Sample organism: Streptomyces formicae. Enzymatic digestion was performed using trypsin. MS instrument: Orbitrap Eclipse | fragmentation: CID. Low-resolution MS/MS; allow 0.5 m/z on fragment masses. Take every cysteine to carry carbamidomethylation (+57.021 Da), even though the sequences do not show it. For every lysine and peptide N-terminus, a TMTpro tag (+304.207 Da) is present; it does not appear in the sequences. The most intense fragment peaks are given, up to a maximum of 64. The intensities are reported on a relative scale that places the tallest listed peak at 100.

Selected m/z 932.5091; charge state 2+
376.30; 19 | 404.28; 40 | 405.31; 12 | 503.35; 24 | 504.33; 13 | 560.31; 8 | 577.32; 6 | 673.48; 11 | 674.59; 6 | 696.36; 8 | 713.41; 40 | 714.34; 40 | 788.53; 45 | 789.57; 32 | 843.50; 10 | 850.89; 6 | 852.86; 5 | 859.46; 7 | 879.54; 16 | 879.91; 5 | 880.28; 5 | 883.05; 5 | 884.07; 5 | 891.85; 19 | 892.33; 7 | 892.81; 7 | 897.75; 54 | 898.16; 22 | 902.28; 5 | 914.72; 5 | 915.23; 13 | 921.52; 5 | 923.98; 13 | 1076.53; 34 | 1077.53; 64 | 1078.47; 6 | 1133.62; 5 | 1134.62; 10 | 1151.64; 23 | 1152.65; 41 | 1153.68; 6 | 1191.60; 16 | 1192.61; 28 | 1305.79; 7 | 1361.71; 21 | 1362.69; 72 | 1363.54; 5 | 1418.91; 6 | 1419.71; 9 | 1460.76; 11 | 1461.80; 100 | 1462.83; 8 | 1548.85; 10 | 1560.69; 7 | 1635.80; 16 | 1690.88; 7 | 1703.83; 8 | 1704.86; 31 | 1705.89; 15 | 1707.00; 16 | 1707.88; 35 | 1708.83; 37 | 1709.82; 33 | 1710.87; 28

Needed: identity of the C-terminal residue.
Arginine (R).

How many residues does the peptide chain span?
A total of 15 residues.

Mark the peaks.
713.41 y7 | 1076.53 y10 +FSE | 1191.60 y11 +D | 1361.71 y13 +GL | 1460.76 y14 +V | 404.28 b1 +V | 503.35 b2 +V | 560.31 b3 +G | 673.48 b4 +L | 788.53 b5 +D | 1151.64 b8 +FSE | 1418.91 b11 +PAV | 696.36 y7-NH3 | 1133.62 b8-H2O | 1134.62 b8-NH3 | 376.30 a1 | 405.31 b1 M+1 | 674.59 b4 M+1

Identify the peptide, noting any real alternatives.
VVGLDFSEPAVEAAR
Assignment confidence: 99%
Other contenders: none close

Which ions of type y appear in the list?
y7, y10, y11, y13 and y14.

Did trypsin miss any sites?
No site was missed.

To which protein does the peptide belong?
Class I SAM-dependent methyltransferase (J4032_01715, A0ABY3WCV1), residues 80 to 94 (other genes whose proteins hold it: 1).